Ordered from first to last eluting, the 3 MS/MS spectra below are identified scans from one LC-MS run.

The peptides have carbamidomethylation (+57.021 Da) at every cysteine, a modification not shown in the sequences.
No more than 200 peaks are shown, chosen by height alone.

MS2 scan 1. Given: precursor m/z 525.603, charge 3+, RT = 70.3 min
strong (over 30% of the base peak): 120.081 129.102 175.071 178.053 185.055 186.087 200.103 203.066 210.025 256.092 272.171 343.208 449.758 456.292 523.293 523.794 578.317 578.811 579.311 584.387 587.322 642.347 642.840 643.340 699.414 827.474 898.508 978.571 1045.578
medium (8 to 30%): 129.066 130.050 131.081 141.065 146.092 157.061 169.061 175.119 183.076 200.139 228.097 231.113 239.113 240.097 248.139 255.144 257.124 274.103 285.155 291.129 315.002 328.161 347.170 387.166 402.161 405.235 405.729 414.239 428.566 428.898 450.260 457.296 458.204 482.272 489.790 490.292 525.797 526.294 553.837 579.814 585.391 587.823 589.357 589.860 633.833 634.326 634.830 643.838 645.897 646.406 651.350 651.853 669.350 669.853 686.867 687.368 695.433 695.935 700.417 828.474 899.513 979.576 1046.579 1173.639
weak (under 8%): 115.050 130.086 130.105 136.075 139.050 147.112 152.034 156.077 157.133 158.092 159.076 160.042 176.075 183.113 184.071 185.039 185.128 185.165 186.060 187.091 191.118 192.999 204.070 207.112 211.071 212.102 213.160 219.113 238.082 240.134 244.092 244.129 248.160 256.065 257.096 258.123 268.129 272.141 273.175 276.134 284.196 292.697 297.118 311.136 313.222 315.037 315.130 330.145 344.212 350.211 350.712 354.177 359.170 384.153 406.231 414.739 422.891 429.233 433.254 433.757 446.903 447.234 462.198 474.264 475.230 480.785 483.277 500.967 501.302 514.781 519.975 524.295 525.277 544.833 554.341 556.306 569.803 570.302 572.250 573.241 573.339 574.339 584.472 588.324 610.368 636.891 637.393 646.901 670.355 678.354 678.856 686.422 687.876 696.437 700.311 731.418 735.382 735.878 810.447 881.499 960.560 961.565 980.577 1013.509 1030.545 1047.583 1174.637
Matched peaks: [(175.119, "y1"), (272.171, "y2"), (343.208, "y3"), (456.292, "y4"), (584.387, "y5"), (292.697, "y5 2+"), (699.414, "y6"), (350.211, "y6 2+"), (827.474, "y7"), (414.239, "y7 2+"), (898.508, "y8"), (449.758, "y8 2+"), (1045.578, "y9"), (523.293, "y9 2+"), (1173.639, "y10"), (587.322, "y10 2+"), (651.350, "y11 2+"), (686.867, "y12 2+"), (203.066, "b2"), (274.103, "b3"), (402.161, "b4"), (158.092, "y1-NH3"), (255.144, "y2-NH3"), (810.447, "y7-NH3"), (405.235, "y7-H2O 2+"), (405.729, "y7-NH3 2+"), (514.781, "y9-NH3 2+"), (578.317, "y10-H2O 2+"), (578.811, "y10-NH3 2+"), (642.347, "y11-H2O 2+"), (642.840, "y11-NH3 2+"), (678.354, "y12-NH3 2+"), (185.055, "b2-H2O"), (256.092, "b3-H2O"), (384.153, "b4-H2O"), (175.071, "a2"), (131.081, "internal SA-CO"), (141.065, "internal SA-H2O"), (157.133, "internal LA-CO"), (159.076, "internal SA"), (185.128, "internal LA"), (191.118, "internal FA-CO"), (200.103, "internal AQ"), (219.113, "internal FA"), (244.092, "internal QD"), (244.129, "internal DK"), (248.139, "internal QF-CO"), (257.124, "internal QQ"), (276.134, "internal QF"), (313.222, "internal KLA"), (315.130, "internal AQD"), (328.161, "internal AQQ"), (347.170, "internal QFA"), (462.198, "internal FAQD"), (475.230, "internal AQQF"), (120.081, "immonium F"), (176.075, "a2 isotope"), (186.060, "b2-H2O isotope"), (204.070, "b2 isotope"), (257.096, "b3-H2O isotope"), (273.175, "y2 isotope"), (344.212, "y3 isotope"), (350.712, "y6 2+ isotope"), (406.231, "y7-NH3 2+ isotope"), (414.739, "y7 2+ isotope"), (450.260, "y8 2+ isotope"), (457.296, "y4 isotope"), (523.794, "y9 2+ isotope"), (524.295, "y9 2+ 2nd isotope"), (579.311, "y10-NH3 2+ isotope"), (579.814, "y10-NH3 2+ 2nd isotope"), (585.391, "y5 isotope"), (587.823, "y10 2+ isotope"), (588.324, "y10 2+ 2nd isotope"), (643.340, "y11-NH3 2+ isotope"), (643.838, "y11-NH3 2+ 2nd isotope"), (651.853, "y11 2+ isotope"), (678.856, "y12-NH3 2+ isotope"), (687.368, "y12 2+ isotope"), (700.417, "y6 isotope"), (828.474, "y7 isotope"), (899.513, "y8 isotope"), (1046.579, "y9 isotope"), (1047.583, "y9 2nd isotope"), (1174.637, "y10 isotope")]
Match: DSAQQFAQDKLAPR
Probability correct: 0.99
Modifications: none
Intensity explained: 62%
Protein match: glutaryl-CoA dehydrogenase (ETF) (gcdH, Q9I671)
Residues: 28-41
Further peaks fit a co-eluting peptide: GQVLAKPGTIKPHTK (3+, m/z 525.65): y1 147.112, b2 186.087, y2 248.160, b3 285.155, y4 482.272, y5 610.368, y9 978.571

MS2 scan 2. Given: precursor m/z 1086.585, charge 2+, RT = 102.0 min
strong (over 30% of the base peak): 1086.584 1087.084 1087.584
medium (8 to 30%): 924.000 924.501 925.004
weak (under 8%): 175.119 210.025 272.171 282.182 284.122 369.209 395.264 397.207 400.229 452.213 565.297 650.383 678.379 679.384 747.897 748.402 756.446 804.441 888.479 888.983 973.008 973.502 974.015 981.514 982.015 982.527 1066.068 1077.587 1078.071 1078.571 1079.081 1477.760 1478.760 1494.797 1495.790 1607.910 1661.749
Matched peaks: [(175.119, "y1"), (272.171, "y2"), (400.229, "y3"), (756.446, "y6"), (1494.797, "y13"), (747.897, "y13 2+"), (804.441, "y14 2+"), (888.479, "y16 2+"), (924.000, "y17 2+"), (981.514, "y18 2+"), (397.207, "b4"), (565.297, "b6"), (678.379, "b7"), (1477.760, "y13-NH3"), (973.008, "y18-NH3 2+"), (369.209, "a4"), (650.383, "a7"), (1077.587, "prec-H2O 2+"), (1078.071, "prec-NH3 2+"), (1086.584, "prec 2+"), (282.182, "internal PAL"), (284.122, "internal PDA"), (395.264, "internal ALPL"), (452.213, "internal PDAPA"), (679.384, "b7 isotope"), (748.402, "y13 2+ isotope"), (888.983, "y16 2+ isotope"), (924.501, "y17 2+ isotope"), (925.004, "y17 2+ 2nd isotope"), (973.502, "y18-NH3 2+ isotope"), (982.015, "y18 2+ isotope"), (1078.571, "prec-NH3 2+ isotope"), (1079.081, "prec-NH3 2+ 2nd isotope"), (1087.084, "prec 2+ isotope"), (1087.584, "prec 2+ 2nd isotope"), (1478.760, "y13-NH3 isotope"), (1495.790, "y13 isotope")]
Match: LPDAPALPLACAPESIRQPR
Probability correct: 0.90
Modifications: only the fixed ones
Intensity explained: 98%
Protein match: Pyochelin synthetase PchE (pchE, G3XCV2)
Residues: 298-317

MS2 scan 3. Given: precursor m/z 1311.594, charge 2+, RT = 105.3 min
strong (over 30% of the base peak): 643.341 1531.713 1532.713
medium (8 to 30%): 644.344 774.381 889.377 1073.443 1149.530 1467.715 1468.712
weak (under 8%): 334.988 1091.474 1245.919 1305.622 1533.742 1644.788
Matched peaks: [(643.341, "y6"), (774.381, "y7"), (1149.530, "y10"), (1305.622, "y12"), (1531.713, "y14"), (1644.788, "y15"), (1091.474, "b10"), (1467.715, "y14-CH4SO"), (644.344, "y6 isotope"), (1468.712, "y14-CH4SO isotope"), (1532.713, "y14 isotope")]
Match: TTDVTGNCELPEGVEM(+15.99)VMPGDNIK
Probability correct: 0.90
Modifications: oxidation on M16
Intensity explained: 90%
Protein match: Elongation factor Tu (tufA, P09591)
Residues: 338-361

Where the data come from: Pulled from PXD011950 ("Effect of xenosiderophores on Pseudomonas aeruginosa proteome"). This one is from Pseudomonas aeruginosa PAO1. The study asks how Pseudomonas aeruginosa changes its proteome when it senses siderophores made by other microbes (xenosiderophores). PAO1 was grown under iron starvation with or without different xenosiderophores, and cell lysates were analysed by shotgun proteomics in biological triplicates. Sample conditions: strain: PAO1; material: cell lysate; medium: iron-starvation medium. The proteins had been digested by trypsin. Instrument of acquisition: Q Exactive.